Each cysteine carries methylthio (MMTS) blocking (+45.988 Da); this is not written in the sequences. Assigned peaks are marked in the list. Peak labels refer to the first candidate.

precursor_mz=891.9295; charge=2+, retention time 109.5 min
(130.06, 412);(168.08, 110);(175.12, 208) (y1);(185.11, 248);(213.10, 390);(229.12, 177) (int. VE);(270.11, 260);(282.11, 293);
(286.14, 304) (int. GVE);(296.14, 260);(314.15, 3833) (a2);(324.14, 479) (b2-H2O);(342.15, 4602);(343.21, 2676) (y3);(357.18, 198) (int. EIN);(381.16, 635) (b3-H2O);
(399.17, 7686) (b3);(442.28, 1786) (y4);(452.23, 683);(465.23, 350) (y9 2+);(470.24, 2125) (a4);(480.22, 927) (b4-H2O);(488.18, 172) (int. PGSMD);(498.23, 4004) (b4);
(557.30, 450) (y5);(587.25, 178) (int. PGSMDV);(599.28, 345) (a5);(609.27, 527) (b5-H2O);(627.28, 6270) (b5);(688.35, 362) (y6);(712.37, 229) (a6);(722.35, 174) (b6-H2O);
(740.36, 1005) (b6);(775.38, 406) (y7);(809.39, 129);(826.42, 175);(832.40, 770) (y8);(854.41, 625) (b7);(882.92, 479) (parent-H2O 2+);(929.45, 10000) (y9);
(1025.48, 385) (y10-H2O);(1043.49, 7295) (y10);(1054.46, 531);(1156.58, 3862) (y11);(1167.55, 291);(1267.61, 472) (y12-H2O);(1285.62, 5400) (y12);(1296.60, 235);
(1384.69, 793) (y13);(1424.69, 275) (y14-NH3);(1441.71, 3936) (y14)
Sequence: [Delta:H(2)C(2)]-EWGVEINPGSMDVPAR
Probability: 0.90
PTMs: an acetaldehyde adduct on the N-terminus
Matched intensity: 89%
Precursor neutral mass: 1781.844 Da
Residues the ladder does not order: E1-W2, P14-A15

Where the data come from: The enzyme used for digestion was trypsin. Instrument: LTQ Orbitrap Elite.